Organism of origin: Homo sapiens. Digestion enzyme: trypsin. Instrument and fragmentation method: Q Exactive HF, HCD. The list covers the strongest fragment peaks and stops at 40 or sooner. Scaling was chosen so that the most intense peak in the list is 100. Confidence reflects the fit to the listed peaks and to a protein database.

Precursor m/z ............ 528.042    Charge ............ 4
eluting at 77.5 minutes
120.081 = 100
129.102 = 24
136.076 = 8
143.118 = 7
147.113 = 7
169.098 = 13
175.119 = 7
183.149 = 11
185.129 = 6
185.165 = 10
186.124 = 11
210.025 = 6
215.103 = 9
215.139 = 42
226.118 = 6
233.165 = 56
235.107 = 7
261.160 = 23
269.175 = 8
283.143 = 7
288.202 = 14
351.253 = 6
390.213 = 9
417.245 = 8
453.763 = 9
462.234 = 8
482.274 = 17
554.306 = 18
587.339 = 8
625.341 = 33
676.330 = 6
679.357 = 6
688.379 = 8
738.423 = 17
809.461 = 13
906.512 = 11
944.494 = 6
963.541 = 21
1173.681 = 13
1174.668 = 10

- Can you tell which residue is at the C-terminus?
  Arginine (R).

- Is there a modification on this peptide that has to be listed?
  Modifications to report: none.

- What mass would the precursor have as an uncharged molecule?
  The value is 2108.139 Da, the product of (m/z − 1.00728) and 4.

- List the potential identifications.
  FLVDFGKEPLGPALAHELR (99%)

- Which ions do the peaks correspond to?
  - Imm-F, 120.081
- a2, 233.165
- y5, 625.341
- b2, 261.160
- y9, 963.541
- y4, 554.306
- y6, 738.423
- y9^2+, 482.274
- y2, 288.202
- y11, 1173.681
- y7, 809.461
- internal-PA, 169.098
- y8, 906.512
- internal-GK, 186.124
- internal-VD, 215.103
- y8^2+, 453.763
- y11^2+, 587.339
- y3, 417.245
- internal-FGKE, 462.234
- y1, 175.119
- internal-AL, 185.129
- b6, 679.357
- internal-GPA, 226.118

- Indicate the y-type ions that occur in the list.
  y1, y2, y3, y4, y5, y6, y7, y8, y9 and y11.